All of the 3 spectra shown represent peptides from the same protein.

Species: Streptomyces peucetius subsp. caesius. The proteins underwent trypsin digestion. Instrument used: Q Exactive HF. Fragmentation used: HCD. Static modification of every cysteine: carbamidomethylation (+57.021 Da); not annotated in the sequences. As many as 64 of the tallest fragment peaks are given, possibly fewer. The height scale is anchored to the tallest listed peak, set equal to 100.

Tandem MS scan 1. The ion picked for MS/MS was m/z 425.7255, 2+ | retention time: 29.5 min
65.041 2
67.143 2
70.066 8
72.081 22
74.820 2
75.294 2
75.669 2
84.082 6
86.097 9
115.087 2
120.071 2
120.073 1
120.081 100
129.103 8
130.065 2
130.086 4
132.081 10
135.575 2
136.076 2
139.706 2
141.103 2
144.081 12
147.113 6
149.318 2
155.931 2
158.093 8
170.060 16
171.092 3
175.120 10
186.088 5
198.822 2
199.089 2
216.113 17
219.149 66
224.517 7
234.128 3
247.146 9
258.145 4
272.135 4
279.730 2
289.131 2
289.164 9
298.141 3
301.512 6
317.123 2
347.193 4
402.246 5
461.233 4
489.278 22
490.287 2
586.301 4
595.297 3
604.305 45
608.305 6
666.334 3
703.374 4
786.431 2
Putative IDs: {"FVDSLGGR": "99%"}
Assignments: 72.081 (Imm-V) | 86.097 (Imm-L/I) | 120.081 (Imm-F) | 158.093 (y1-17) | 175.120 (y1) | 219.149 (a2) | 247.146 (b2) | 258.145 (SLG internal) | 272.135 (y3-17) | 289.164 (y3) | 402.246 (y4) | 489.278 (y5) | 586.301 (y6-18) | 604.305 (y6) | 703.374 (y7)

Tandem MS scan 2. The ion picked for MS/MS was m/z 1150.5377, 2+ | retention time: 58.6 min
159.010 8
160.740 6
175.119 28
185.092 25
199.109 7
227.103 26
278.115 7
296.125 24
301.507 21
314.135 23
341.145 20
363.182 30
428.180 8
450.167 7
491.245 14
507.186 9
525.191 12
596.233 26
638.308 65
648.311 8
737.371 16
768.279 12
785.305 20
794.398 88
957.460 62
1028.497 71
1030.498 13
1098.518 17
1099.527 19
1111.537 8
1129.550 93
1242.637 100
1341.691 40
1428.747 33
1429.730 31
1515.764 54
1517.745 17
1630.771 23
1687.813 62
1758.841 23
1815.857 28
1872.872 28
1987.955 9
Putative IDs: {"SPENGGAGDSSVLTAYGVFQGMR": "99%"}
Assignments: 175.119 (y1) | 185.092 (b2) | 199.109 (PE-28 internal) | 227.103 (PE internal) | 296.125 (b3-18) | 314.135 (b3) | 341.145 (PEN internal) | 363.182 (y3) | 428.180 (b4) | 491.245 (y4) | 525.191 (b6-17) | 596.233 (b7-17) | 638.308 (y5) | 737.371 (y6) | 768.279 (b9-17) | 785.305 (b9) | 794.398 (y7) | 957.460 (y8) | 1028.497 (y9) | 1098.518 (y22-17^2) | 1111.537 (y10-18) | 1129.550 (y10) | 1242.637 (y11) | 1341.691 (y12) | 1428.747 (y13) | 1515.764 (y14) | 1630.771 (y15) | 1687.813 (y16) | 1758.841 (y17) | 1815.857 (y18) | 1872.872 (y19)

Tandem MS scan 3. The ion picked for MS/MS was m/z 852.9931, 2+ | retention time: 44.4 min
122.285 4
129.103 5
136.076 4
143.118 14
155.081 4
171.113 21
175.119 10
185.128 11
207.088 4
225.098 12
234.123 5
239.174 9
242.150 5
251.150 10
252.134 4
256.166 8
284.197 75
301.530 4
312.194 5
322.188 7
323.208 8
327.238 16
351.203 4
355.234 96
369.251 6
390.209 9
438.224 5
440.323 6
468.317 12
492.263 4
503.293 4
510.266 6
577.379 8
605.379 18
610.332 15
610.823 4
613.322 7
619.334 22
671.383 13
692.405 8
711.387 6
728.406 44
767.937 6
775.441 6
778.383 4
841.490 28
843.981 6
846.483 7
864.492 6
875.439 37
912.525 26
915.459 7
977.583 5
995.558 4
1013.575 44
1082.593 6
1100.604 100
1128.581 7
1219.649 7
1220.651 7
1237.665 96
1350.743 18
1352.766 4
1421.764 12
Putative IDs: {"AVIAIHSTALGPALGGTR": "99%"}
Assignments: 143.118 (a2) | 155.081 (GP internal) | 171.113 (b2) | 175.119 (y1) | 185.128 (IA internal) | 207.088 (HS-18 internal) | 225.098 (HS internal) | 242.150 (ALG internal) | 251.150 (IH internal) | 284.197 (b3) | 322.188 (AIH internal) | 327.238 (a4) | 355.234 (b4) | 390.209 (y4) | 440.323 (a5) | 468.317 (b5) | 503.293 (y5) | 577.379 (a6) | 605.379 (b6) | 610.332 (y13-18^2) | 610.823 (y13-17^2) | 619.334 (y13^2) | 671.383 (y7) | 692.405 (b7) | 711.387 (y15^2) | 728.406 (y8) | 767.937 (y16^2) | 775.441 (b8-18) | 841.490 (y9) | 843.981 (parent-18^2) | 846.483 (b9-18) | 864.492 (b9) | 912.525 (y10) | 977.583 (b10) | 995.558 (y11-18) | 1013.575 (y11) | 1082.593 (y12-18) | 1100.604 (y12) | 1219.649 (y13-18) | 1220.651 (y13-17) | 1237.665 (y13) | 1350.743 (y14)

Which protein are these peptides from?
Valine dehydrogenase (OGH68_17450, A0ABY6IAU2).

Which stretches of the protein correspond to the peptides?
AVIAIHSTALGPALGGTR (38-55), FVDSLGGR (113-120), SPENGGAGDSSVLTAYGVFQGMR (148-170).

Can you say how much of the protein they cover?
Out of 363 residues, 49; that is 13%.